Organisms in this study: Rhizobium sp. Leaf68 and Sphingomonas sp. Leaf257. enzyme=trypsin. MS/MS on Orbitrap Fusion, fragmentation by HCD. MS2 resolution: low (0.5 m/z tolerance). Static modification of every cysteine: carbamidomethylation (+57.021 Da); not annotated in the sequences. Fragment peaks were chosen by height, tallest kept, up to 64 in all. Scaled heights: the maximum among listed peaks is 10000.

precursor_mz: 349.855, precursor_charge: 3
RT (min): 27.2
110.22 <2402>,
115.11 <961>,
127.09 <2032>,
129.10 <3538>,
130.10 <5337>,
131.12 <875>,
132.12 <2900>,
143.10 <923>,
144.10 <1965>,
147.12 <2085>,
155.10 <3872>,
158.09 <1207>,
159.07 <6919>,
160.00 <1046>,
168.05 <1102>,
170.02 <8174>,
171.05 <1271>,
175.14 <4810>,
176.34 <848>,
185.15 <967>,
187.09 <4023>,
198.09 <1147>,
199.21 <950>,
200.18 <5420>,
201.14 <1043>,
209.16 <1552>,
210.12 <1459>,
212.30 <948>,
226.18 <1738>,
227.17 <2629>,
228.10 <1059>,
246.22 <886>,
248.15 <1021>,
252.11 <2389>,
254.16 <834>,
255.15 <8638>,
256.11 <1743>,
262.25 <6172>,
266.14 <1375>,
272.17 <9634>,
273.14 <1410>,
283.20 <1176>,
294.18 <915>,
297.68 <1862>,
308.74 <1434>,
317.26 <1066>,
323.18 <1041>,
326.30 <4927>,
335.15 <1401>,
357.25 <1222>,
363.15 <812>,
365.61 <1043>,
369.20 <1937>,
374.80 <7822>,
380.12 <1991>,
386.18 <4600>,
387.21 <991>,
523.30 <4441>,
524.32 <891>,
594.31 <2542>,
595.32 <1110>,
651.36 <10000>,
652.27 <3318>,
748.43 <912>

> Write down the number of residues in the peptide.
9 residues.

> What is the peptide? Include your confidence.
WLPGAHNPR
Estimated confidence: 99%
Alternatives: none

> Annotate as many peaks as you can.
imm H 110.22 | y(1)-NH3 158.09 | imm W 159.07 | y(1) 175.14 | y(2)-H2O or b(5)-H2O^2+ 254.16 | y(4)^2+ 262.25 | y(2) 272.17 | y(5)^2+ 297.68 | y(6)^2+ 326.30 | a(3) or y(3)-NH3 369.20 | y(7)^2+ 374.80 | y(3) 386.18 | y(3) M+1 387.21 | y(4) 523.30 | y(4) M+1 524.32 | y(5) 594.31 | y(5) M+1 595.32 | y(6) 651.36 | y(6) M+1 652.27 | y(7) 748.43

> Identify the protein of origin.
Peptidase M61 (N4G62_17410, A0ABU5LV56, Sphingomonas sanguinis), residues 89 to 97.